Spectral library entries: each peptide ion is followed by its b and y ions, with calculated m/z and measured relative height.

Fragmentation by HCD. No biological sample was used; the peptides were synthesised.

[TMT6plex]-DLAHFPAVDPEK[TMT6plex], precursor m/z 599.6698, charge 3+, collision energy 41
[
301.689: 7 y3++
333.692: 41 b4++
345.197: 13 b1
376.276: 28 y1
407.226: 11 b5++
455.753: 3 b6++
458.281: 25 b2
491.271: 3 b7++
505.318: 12 y2
529.318: 100 b3
602.371: 95 y3
666.377: 40 b4
717.398: 13 y4
813.446: 6 b5
816.466: 4 y5
887.504: 3 y6
984.556: 4 y7
]

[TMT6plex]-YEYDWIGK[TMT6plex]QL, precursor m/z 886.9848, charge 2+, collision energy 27
[
393.234: 21 b1
522.276: 28 b2
617.418: 8 y3
674.440: 42 y4
685.339: 11 b3
757.408: 53 b8++
787.524: 16 y5
800.366: 100 b4
821.438: 60 b9++
973.603: 76 y6
986.446: 13 b5
1088.630: 10 y7
1099.530: 26 b6
1251.693: 15 y8
1380.736: 10 y9
]

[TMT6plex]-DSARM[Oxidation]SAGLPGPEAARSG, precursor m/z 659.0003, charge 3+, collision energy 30
[
330.187: 25 b4++
344.175: 25 y7++
345.197: 25 b1
421.212: 100 y9++
461.247: 33 y5
511.250: 8 b8++
567.792: 67 b9++
644.829: 25 b11++
687.342: 17 y7
744.363: 25 y8
757.877: 17 b13++
841.416: 67 y9
]

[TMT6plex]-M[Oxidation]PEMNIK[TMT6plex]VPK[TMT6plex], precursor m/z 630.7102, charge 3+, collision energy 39
[
376.276: 15 y1
377.206: 23 b1
465.331: 12 y4++
473.328: 100 y2
521.873: 8 y5++
572.397: 15 y3
578.895: 8 y6++
644.415: 15 y7++
659.867: 8 b7++
709.401: 4 b8++
757.462: 54 y9++
929.655: 4 y4
]

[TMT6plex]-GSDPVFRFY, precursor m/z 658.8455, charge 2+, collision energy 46
[
182.081: 3 y1
287.192: 6 b1
329.150: 6 y2
374.224: 11 b2
485.251: 4 y3
489.251: 100 b3
586.303: 19 b4
632.319: 4 y4
685.372: 14 b5
828.440: 33 y6
832.440: 2 b6
]

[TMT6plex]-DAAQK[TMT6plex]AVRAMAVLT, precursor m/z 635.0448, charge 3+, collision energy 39
[
120.066: 42 y1
233.150: 38 y2
345.197: 63 b1
416.234: 17 b2
486.798: 38 b5++
522.316: 48 b6++
571.850: 28 b7++
615.330: 10 b4
649.901: 17 b8++
685.419: 12 b9++
744.450: 12 y12++
750.940: 50 b10++
761.434: 3 y7
779.969: 17 y13++
786.458: 100 b11++
835.992: 42 b12++
860.502: 3 y8
892.534: 5 b13++
931.539: 3 y9
]

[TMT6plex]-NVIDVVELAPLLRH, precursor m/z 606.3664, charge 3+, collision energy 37
[
156.077: 9 y1
312.178: 4 y2
318.203: 36 y5++
344.213: 6 b1
353.722: 6 y6++
425.262: 11 y3
443.282: 22 b2
538.346: 10 y4
556.366: 12 b3
635.399: 100 y5
671.393: 94 b4
706.436: 33 y6
770.461: 69 b5
819.520: 17 y7
831.511: 1 b13++
869.529: 19 b6
948.562: 15 y8
998.572: 29 b7
1047.631: 3 y9
1111.656: 2 b8
]

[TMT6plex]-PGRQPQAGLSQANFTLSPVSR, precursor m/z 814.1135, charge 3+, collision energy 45
[
175.119: 100 y1
262.151: 20 y2
270.676: 25 b3++
334.706: 10 b4++
361.219: 7 y3
383.232: 15 b5++
384.244: 11 b2
447.261: 25 b6++
458.272: 46 y4
482.780: 11 b7++
511.291: 52 b8++
540.346: 24 b3
545.304: 35 y5
567.833: 27 b9++
611.349: 25 b10++
658.388: 29 y6
668.404: 6 b4
675.378: 41 b11++
710.897: 16 b12++
759.436: 35 y7
765.457: 8 b5
767.918: 23 b13++
893.515: 8 b6
906.504: 23 y8
948.518: 7 b16++
1020.547: 23 y9
1021.574: 27 b8
1091.584: 18 y10
1221.690: 9 b10
1306.675: 10 y12
]

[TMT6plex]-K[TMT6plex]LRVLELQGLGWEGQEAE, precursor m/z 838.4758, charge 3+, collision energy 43
[
148.060: 42 y1
219.098: 19 y2
350.760: 2 b2++
428.810: 7 b3++
478.344: 3 b4++
534.887: 4 b5++
587.428: 11 b1
599.408: 43 b6++
655.950: 21 b7++
700.512: 4 b2
719.979: 48 b8++
748.490: 100 b9++
805.032: 37 b10++
833.543: 78 b11++
856.613: 3 b3
926.582: 8 b12++
991.104: 6 b13++
1019.614: 5 b14++
1068.766: 2 b5
1197.808: 8 b6
1438.951: 2 b8
1495.972: 2 b9
1666.078: 3 b11
]

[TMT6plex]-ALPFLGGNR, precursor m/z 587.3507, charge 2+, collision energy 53
[
175.119: 30 y1
289.162: 3 y2
301.207: 100 b1
346.183: 4 y3
403.205: 7 y4
414.291: 72 b2
511.344: 7 b3
516.289: 5 y5
658.413: 15 b4
663.357: 4 y6
760.410: 8 y7
]

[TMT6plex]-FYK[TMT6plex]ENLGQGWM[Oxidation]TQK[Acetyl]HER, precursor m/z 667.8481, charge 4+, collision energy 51
[
175.119: 81 y1
221.114: 4 y3++
304.162: 29 y2
377.239: 42 b1
441.220: 37 y3
449.284: 36 b3++
513.805: 56 b4++
540.302: 23 b2
570.826: 100 b5++
611.326: 28 y4
627.368: 15 b6++
655.879: 25 b7++
719.908: 15 b8++
739.385: 20 y5
748.419: 11 b9++
840.432: 19 y6
841.459: 9 b10++
1140.645: 5 b5
]

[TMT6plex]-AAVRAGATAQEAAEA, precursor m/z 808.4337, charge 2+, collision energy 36
[
219.098: 1 y2
290.135: 3 y3
301.207: 8 b1
361.172: 1 y4
372.244: 5 b2
464.282: 4 b8++
471.313: 2 b3
563.830: 7 b10++
628.351: 100 b11++
663.870: 97 b12++
699.389: 21 b13++
763.910: 40 b14++
927.557: 4 b8
1126.653: 2 b10
1244.623: 2 y13
1255.696: 7 b11
1315.660: 4 y14
1326.733: 5 b12
]

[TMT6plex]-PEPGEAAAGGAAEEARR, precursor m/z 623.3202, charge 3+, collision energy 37
[
175.119: 48 y1
201.632: 35 y3++
266.154: 26 y4++
330.675: 3 y5++
331.220: 2 y2
366.193: 10 y6++
401.712: 7 y7++
402.257: 7 y3
430.223: 12 y8++
456.266: 69 b2
458.733: 20 y9++
494.252: 20 y10++
529.771: 10 y11++
531.300: 8 y4
565.289: 41 y12++
610.340: 15 b4
629.810: 3 y13++
658.321: 4 y14++
660.342: 9 y5
706.847: 100 y15++
731.379: 9 y6
739.382: 58 b5
771.369: 4 y16++
802.417: 3 y7
810.419: 44 b6
847.421: 36 b16++
859.438: 7 y8
881.457: 28 b7
916.460: 13 y9
952.494: 7 b8
987.497: 7 y10
1009.515: 4 b9
1058.534: 2 y11
1066.537: 5 b10
1137.574: 2 b11
1208.611: 2 b12
1337.653: 2 b13
1466.696: 2 b14
]

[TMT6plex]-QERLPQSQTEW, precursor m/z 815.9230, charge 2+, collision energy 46
[
205.097: 40 y1
358.229: 100 b1
427.258: 6 b5++
487.271: 94 b2
491.288: 20 b6++
534.804: 11 b7++
598.833: 9 b8++
643.372: 43 b3
756.457: 6 b4
853.509: 9 b5
875.389: 3 y7
981.568: 6 b6
1068.600: 9 b7
1144.575: 3 y9
1196.658: 3 b8
]